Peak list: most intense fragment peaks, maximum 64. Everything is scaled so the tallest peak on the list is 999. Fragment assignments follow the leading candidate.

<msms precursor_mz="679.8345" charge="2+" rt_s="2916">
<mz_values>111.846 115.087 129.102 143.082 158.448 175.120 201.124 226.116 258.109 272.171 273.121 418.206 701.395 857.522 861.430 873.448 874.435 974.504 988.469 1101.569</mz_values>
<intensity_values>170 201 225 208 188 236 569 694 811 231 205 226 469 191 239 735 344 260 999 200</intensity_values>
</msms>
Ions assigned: 175.12 -> y1 | 418.21 -> y3 | 701.40 -> y6 | 873.45 -> y8 | 988.47 -> y9 | 143.08 -> b2 | 258.11 -> b3 | 115.09 -> a2
Call: AADIDGDGILNER, 99%
Calculated monoisotopic mass: 1357.6474 Da
Error: +5.2 ppm
Source protein: Thrombospondin-1 (THBS1, P07996)
Neutral mass: 1357.654 Da
Specificity: one end was not made by the enzyme
Residues the ladder does not order: G6-D7, G8-L10, N11-E12

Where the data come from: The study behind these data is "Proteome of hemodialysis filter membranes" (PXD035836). The sample material stems from Homo sapiens. Experimental condition: material: hemodialysis membrane eluate; clinical group: end stage renal disease; treatment: hemodialysis; extract: chaotropic buffer elution; time: day 5; method: Orbitrap Exploris 480 with FAIMS. The digesting enzyme was trypsin. Fragmentation: HCD.